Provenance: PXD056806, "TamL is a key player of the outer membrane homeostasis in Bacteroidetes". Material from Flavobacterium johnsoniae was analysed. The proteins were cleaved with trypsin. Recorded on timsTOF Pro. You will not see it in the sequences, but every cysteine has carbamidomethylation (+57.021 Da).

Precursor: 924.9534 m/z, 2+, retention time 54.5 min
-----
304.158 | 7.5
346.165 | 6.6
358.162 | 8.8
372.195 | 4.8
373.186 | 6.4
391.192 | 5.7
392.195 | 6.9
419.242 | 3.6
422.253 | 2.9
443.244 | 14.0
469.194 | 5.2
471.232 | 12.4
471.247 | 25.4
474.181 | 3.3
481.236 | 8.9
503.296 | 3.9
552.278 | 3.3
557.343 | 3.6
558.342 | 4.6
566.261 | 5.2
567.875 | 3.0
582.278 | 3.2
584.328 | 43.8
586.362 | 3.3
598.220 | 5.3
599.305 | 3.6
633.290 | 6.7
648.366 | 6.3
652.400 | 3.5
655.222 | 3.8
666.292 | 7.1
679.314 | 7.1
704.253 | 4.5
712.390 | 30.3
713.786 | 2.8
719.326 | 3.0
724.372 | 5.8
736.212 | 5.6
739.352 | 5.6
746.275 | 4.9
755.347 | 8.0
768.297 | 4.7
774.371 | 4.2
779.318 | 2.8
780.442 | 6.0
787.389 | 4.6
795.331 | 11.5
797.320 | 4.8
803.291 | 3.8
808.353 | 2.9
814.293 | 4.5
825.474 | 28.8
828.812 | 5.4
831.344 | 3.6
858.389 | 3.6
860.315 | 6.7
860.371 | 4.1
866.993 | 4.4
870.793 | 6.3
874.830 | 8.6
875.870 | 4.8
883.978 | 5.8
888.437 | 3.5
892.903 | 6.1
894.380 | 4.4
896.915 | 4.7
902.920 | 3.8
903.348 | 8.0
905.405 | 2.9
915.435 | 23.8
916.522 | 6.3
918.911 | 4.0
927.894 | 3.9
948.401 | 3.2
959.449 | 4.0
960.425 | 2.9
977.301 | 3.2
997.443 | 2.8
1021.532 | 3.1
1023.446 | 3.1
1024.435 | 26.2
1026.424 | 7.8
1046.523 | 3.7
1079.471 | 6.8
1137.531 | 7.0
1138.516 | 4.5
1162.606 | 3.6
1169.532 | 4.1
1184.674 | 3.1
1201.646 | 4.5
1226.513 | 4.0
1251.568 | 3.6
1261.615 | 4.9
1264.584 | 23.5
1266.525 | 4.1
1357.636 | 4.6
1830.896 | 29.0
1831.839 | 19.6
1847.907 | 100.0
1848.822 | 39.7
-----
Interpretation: LIDEIQLTQEQM[Oxidation]SER, probability 99%
Modifications: oxidation on M12
Residues whose order the peaks leave open: L1-E4, T8-Q9, Q11-M12, E14-R15
Annotated peaks: y2 (304.158), internal IDE (358.162), y3-H2O (373.186), y3 (391.192), b4 (471.247), b5 (584.328), y10²⁺ (633.290), y5 (666.292), b6 (712.390), y6 (795.331), b7 (825.474), y8 (1024.435), y9 (1137.531)